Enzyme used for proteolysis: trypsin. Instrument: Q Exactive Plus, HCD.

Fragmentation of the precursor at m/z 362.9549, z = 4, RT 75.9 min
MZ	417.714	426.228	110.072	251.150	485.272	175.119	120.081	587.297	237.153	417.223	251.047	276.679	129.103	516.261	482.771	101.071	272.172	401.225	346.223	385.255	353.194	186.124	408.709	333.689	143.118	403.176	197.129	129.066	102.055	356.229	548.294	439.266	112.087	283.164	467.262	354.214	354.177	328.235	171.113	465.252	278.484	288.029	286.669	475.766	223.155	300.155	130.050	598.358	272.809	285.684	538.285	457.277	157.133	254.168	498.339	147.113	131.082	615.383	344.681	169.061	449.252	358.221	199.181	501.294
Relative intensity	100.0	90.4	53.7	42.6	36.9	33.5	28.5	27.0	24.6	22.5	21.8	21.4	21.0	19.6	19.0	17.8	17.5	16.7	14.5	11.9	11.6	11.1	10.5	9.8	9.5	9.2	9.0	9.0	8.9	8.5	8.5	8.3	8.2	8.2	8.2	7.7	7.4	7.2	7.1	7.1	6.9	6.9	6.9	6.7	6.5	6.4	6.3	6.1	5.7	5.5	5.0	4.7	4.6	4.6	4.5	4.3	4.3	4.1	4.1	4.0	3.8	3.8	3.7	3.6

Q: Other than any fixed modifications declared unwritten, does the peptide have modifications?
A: No reportable modification.

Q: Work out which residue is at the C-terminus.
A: The residue is arginine (R).

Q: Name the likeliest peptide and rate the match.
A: GKGLEIQGTFSRR, almost certain, 99%

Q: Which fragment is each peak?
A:
* 101.071 = imm Q
* 102.055 = imm E
* 112.087 = imm R-NH3
* 120.081 = imm F
* 143.118 = internal GL-CO
* 171.113 = internal GL
* 175.119 = y1
* 186.124 = b2
* 283.164 = y4²⁺
* 300.155 = internal GLE
* 328.235 = a4
* 333.689 = y5²⁺
* 353.194 = y6-H2O²⁺
* 356.229 = b4
* 401.225 = y3-NH3
* 417.223 = y7-H2O²⁺
* 417.714 = y7-NH3²⁺
* 426.228 = y7²⁺
* 457.277 = a5
* 467.262 = b5-H2O
* 482.771 = y8²⁺
* 485.272 = b5
* 538.285 = y9-H2O²⁺
* 548.294 = y4-NH3
* 598.358 = b6

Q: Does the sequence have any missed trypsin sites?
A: 2 missed, following K2 and R12.

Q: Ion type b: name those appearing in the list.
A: b2, b4, b5 and b6.

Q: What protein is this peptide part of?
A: AP complex subunit beta (AP-1-2beta, Q24253), residues 704 to 716.